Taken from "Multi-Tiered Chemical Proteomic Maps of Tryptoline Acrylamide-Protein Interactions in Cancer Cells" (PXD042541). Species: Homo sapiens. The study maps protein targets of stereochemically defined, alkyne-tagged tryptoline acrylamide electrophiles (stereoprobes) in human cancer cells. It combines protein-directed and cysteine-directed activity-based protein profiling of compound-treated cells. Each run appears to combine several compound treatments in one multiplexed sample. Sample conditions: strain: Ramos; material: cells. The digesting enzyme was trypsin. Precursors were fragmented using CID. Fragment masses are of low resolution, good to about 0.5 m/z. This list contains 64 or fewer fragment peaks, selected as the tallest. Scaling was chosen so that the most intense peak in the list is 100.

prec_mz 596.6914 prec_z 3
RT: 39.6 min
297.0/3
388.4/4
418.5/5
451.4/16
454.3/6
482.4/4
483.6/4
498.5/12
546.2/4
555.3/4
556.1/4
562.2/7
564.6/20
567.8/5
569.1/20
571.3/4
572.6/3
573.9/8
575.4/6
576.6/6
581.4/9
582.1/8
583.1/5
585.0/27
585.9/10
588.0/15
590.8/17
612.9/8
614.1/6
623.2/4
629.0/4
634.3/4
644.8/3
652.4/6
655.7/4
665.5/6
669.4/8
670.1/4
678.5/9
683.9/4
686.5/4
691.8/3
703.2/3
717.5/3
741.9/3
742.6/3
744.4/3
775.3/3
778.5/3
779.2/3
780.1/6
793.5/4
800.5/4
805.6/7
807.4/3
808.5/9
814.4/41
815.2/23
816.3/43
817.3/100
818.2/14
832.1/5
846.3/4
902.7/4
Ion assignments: 451.4 [y1 +K[TMTpro]], 564.6 [y2 +L], 665.5 [y3 +T], 793.5 [y4 +Q], 418.5 [b1 +[TMTpro]-I], 498.5 [b5 2+], 669.4 [b8 2+ +QTL], 590.8 [parent-H2O 3+]
Call: [TMTpro]-IREYEQTLK[TMTpro] (0.99)
Precursor mass error: +4.8 ppm | Intensity explained: 14% | Source protein: Homeobox protein cut-like 1 (CUX1, P39880) | Organism: Homo sapiens | Observed mass: 1787.052 Da | Order taken from the database: R2-E5